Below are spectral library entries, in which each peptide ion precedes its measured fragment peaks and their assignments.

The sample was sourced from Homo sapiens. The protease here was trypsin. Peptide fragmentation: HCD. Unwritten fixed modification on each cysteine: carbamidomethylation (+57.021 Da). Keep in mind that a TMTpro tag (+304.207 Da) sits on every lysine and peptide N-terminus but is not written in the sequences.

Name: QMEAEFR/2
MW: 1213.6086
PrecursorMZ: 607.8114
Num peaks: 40
110.071 65
112.087 84 R-NH3 immonium
115.086 90
116.071 81
120.081 304 F immonium
158.092 226 y1-NH3
175.119 612 y1
190.097 106
201.087 59
226.118 78
230.171 92
261.090 66
305.161 234 y2-NH3
305.215 67 whole tag
322.187 918 y2
332.127 64 MEA internal
433.274 254 b1
451.321 56
522.266 330 y4
564.313 159 b2
691.360 79
693.356 310 b3
762.394 136
764.393 238 b4
782.347 110 y6
893.437 275 b5
985.449 94
1036.450 110
1039.460 74
1040.464 140
1041.467 166
1042.470 198
1052.480 211
1053.478 512
1054.476 602
1057.487 717
1058.490 878
1059.494 999
1085.484 60
1086.483 75
Match confidence: 99%

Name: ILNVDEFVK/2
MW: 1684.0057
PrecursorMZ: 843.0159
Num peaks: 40
110.071 166
120.081 145 F immonium
136.076 101
228.134 65 LN internal
230.172 306
232.179 85
233.181 163
305.216 493 whole tag
388.289 90
390.305 517 a1
418.300 999 b1
451.322 867 y1
531.384 408 b2
550.390 346 y2
617.432 78 a3
645.427 606 b3
697.457 320 y3
716.501 108 a4
744.495 273 b4
808.489 100 y4-H2O
826.501 319 y4
834.503 75 parent-NH3++
859.522 502 b5
941.528 310 y5
960.573 87 a6
988.564 470 b6
1040.596 162 y6
1107.637 146 a7
1135.633 380 b7
1154.639 208 y7
1234.701 244 b8
1267.724 228 y8
1380.803 68
1455.858 58
1522.890 91
1523.881 269
1524.877 338
1527.889 199
1528.889 237
1529.894 271
Match confidence: 99%

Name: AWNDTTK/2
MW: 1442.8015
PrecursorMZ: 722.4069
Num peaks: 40
110.071 236
175.119 474
227.750 218
230.172 999
233.183 272
305.216 773 whole tag
348.258 350 a1
376.253 836 b1
388.291 190
420.242 174
451.321 747 y1
552.370 188 y2
562.329 168 b2
640.366 180
653.414 406 y3
677.372 229
690.364 270
691.360 365
769.446 243
791.400 241 b4
792.400 416
805.482 238
806.476 245
883.490 154
884.492 166
894.452 149
1069.568 155
1070.570 287
1141.601 187
1216.655 204
1220.575 183
1222.575 194
1224.593 219
1271.679 170
1272.675 196
1283.688 193
1284.695 636
1285.693 848
1288.688 706
1289.694 926
Match confidence: 95%

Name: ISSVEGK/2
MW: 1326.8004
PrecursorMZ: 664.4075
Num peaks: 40
175.118 84
227.743 110
227.758 103
230.172 582
232.178 193
233.181 287
305.215 777 whole tag
388.287 178
390.304 569 a1
418.300 999 b1
451.321 638 y1
505.330 319 b2
508.342 842 y2
565.362 186
574.351 157 b3-H2O
592.362 439 b3
637.385 557 y3
666.351 92
673.417 111 b4-H2O
691.433 366 b4
736.450 172 y4
750.373 81
792.474 109 a5
820.472 615 b5
823.486 269 y5
877.493 174 b6
892.497 95 y6-H2O
895.509 87
910.514 881 y6
1023.599 166
1095.627 103
1098.639 198
1149.646 137
1153.663 116
1165.684 310
1166.675 817
1167.672 932
1170.681 739
1171.686 848
1172.689 922
Match confidence: 99%

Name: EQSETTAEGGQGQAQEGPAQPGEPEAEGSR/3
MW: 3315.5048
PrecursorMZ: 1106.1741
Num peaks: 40
114.275 48
155.081 83 GP internal
186.087 67 GQ internal
226.118 49 QP internal
227.757 46
243.145 54
258.108 45 QE internal
266.113 47
297.119 55
297.155 85 PAQ internal
319.173 132 y3
354.176 54 GPAQ internal
434.257 74 b1
448.214 45 y4
519.252 120 y5
562.318 49 b2
649.347 66 b3
740.352 56
745.345 585 y7
778.389 138 b4
879.440 99 b5
931.406 80 y9
962.475 49 b6-H2O
980.485 141 b6
1011.447 45 y10-NH3
1028.462 999 y10
1033.509 60 b7-H2O
1051.522 158 b7
1139.504 48 y11-NH3
1156.525 48 y11
1180.564 193 b8
1294.605 55 b10
1324.611 70 y13
1325.605 76 y13 M+1
1381.628 84 y14
1382.632 106 y14 M+1
1422.677 73 b11
1423.671 78 b11 M+1
1511.692 47
1607.752 48 b13
Match confidence: 99%

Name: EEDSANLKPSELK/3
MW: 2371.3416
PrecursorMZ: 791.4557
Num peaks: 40
230.172 187
232.179 57
233.182 101
305.216 200 whole tag
388.290 159
434.259 134 b1
451.322 234 y1
563.301 122 b2
564.406 135 y2
655.423 61 y6++
663.345 81
664.347 117
678.327 234 b3
680.371 51
681.374 81
693.448 63 y3
734.420 100
748.419 363 b8++
763.404 76
764.410 110
765.359 99 b4
780.480 86 y4
818.508 58
836.397 105 b5
859.521 63 y5-H2O
877.532 999 y5
904.982 57 b11++
950.439 272 b6
1063.521 198 b7
1080.549 108
1097.604 53
1105.619 85
1106.115 206
1309.844 52 y6
1333.698 51
1334.692 110
1335.688 131
1338.699 74
1340.703 79
2050.077 55
Match confidence: 99%